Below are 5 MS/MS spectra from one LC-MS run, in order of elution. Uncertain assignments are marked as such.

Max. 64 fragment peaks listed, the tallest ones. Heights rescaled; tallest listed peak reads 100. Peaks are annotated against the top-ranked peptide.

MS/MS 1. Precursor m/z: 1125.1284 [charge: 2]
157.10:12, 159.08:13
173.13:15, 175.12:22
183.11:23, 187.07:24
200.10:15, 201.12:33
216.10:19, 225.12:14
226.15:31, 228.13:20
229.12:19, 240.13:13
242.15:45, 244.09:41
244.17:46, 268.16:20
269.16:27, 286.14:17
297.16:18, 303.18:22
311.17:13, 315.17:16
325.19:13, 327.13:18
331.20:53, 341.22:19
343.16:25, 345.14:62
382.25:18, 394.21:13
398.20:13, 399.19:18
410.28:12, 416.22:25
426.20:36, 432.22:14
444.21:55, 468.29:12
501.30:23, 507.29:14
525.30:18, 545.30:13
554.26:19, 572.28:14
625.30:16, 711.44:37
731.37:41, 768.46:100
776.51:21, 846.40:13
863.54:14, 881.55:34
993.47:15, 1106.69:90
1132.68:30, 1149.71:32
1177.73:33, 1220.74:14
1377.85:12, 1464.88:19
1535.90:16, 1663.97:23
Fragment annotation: y2 = 244.17; y3 = 331.20; y5 = 501.30; y7 = 711.44; y8 = 768.46; y9 = 881.55; y11 = 1106.69; y12 = 1177.73; y14 = 1377.85; y15 = 1464.88; y16 = 1535.90; y18 = 1663.97; b1 = 157.10; b3 = 315.17; y2-H2O = 226.15; y9-H2O = 863.54; b2-H2O = 240.13; b3-H2O = 297.16; b7-H2O = 625.30; int(GAA) = 200.10; int(TGG) = 216.10; int(VGA) = 228.13; int(IGP) = 268.16; int(GPLG) = 325.19; int(DVGA) = 343.16; int(LAPK) = 410.28; int(PLGLS) = 468.29
Candidates, best first:
1. [Carbamidomethyl]-VTGGDVGAASSLAPKIGPLGLSPK [55%]
2. VTGGD[Carbamidomethyl]VGAASSLAPKIGPLGLSPK [15%]

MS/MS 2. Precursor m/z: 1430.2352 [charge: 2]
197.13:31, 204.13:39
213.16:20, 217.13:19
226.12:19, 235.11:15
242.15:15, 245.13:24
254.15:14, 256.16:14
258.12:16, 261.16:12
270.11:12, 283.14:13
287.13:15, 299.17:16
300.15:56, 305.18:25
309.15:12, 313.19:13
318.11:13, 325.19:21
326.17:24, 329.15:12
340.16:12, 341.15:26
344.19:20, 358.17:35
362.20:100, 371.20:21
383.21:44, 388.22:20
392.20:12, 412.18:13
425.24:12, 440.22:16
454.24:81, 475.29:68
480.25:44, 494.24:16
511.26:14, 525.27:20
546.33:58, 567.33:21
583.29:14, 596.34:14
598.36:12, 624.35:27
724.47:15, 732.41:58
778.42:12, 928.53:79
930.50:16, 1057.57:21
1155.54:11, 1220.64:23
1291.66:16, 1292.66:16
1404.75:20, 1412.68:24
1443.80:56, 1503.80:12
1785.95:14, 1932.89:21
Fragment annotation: none made
Candidates, best first: none found

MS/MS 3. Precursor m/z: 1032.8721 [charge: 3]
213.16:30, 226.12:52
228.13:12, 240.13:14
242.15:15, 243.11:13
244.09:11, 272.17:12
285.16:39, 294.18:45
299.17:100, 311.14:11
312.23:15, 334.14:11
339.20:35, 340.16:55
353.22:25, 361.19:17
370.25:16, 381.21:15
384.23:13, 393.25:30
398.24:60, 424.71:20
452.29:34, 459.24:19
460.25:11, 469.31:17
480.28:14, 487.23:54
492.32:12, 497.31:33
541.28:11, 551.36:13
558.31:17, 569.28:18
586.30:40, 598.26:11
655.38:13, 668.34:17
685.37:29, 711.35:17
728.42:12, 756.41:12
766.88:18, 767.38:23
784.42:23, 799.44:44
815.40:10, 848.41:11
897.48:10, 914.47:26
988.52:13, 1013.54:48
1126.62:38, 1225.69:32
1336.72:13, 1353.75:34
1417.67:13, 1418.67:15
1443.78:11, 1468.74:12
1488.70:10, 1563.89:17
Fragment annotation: y2 = 272.17; y8 = 799.44; y9 = 914.47; y10 = 1013.54; y11 = 1126.62; y12 = 1225.69; y13 = 1353.75; y15 = 1563.89; b5 = 598.26; b6 = 711.35; b7 = 848.41; b7++ = 424.71; b13++ = 766.88; b14++ = 815.40; y13-NH3 = 1336.72; int(VIV) = 312.23; int(PIQ) = 339.20; int(QNP) = 340.16; int(AVVN) = 384.23; int(PIQVI) = 551.36; b13++ M+1 = 767.38
Candidates, best first:
1. HAM[Oxidation]EIIHLLTDQNPIQVIVDAVVNSGPR as its M+1 isotope [40%]
2. HAM[Oxidation]EIIHLLTDQN[Deamidated]PIQVIVDAVVNSGPR [40%]
3. HAM[Oxidation]EIIHLLTDQ[Deamidated]NPIQVIVDAVVNSGPR [5%]

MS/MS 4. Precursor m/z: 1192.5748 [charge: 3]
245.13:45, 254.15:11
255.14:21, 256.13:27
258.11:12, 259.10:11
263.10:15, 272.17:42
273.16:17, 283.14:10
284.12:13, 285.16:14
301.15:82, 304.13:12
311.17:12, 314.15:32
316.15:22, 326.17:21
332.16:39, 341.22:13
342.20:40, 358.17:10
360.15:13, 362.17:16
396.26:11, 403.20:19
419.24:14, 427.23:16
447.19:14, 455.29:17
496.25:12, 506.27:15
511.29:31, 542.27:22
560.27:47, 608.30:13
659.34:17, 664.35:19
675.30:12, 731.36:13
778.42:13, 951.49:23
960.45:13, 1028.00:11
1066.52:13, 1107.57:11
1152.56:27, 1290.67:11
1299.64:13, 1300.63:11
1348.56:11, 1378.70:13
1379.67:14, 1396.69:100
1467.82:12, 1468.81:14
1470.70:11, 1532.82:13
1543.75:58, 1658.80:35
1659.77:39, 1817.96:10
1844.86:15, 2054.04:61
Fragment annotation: y2 = 272.17; y3 = 419.24; y4 = 506.27; y6 = 664.35; y9 = 951.49; y11 = 1152.56; y12 = 1299.64; y13 = 1396.69; y14 = 1543.75; y15 = 1658.80; y18 = 2054.04; b3 = 301.15; y2-NH3 = 255.14; y4-NH3++ = 245.13; y13-NH3 = 1379.67; b3-H2O = 283.14; b3-NH3 = 284.12; a3 = 273.16; int(FD) = 263.10; int(PFS-H2O) = 314.15; int(SLD) = 316.15; int(DPL) = 326.17; int(PFS) = 332.16; int(FDP) = 360.15; int(VFD) = 362.17; int(PLK[Carbamidomethyl]) = 396.26; int(ASFP) = 403.20; int(DPFS) = 447.19; int(DPLK[Carbamidomethyl]) = 511.29; int(PFSLD) = 560.27; int(PFSLDV) = 659.34
Candidates, best first:
1. SNVFDPFSLDVWDPLK[Carbamidomethyl]DFPFSNSSLSASFPR [35%]

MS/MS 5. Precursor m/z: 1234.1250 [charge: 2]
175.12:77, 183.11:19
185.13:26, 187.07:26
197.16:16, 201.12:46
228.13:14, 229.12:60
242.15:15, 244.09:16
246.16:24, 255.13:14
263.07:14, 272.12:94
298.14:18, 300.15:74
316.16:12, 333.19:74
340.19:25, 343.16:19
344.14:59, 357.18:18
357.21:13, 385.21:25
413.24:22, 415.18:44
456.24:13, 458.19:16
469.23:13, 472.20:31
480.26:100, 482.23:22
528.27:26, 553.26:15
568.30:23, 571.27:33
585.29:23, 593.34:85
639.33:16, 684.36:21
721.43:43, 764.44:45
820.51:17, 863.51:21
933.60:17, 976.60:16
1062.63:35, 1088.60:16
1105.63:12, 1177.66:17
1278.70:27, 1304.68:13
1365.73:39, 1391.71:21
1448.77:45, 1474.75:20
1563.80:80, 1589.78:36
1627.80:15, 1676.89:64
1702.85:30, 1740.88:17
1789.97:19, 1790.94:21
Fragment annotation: none made
Candidates, best first: none found

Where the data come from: Cleavage enzyme: trypsin. The fragments were produced by HCD.